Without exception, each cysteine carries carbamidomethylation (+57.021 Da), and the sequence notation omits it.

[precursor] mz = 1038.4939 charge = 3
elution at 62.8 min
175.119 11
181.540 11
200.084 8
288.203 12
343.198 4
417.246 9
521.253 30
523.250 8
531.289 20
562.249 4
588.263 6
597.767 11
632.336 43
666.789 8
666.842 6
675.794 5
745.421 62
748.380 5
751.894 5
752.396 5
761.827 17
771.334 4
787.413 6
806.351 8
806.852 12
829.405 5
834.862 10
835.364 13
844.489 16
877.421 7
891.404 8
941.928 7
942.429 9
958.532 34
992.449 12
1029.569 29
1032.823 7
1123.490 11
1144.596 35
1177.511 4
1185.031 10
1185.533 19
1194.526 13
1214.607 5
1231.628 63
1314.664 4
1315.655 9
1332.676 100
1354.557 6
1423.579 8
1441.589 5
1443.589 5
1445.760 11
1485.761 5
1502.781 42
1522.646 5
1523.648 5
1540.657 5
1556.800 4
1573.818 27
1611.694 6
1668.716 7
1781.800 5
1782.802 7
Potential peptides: unknown
Observed mass: 3112.460 Da

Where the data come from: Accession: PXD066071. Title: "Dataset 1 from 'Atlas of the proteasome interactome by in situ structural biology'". The sample comes from Homo sapiens. Digestion of the proteins employed trypsin. MS used: Orbitrap Eclipse.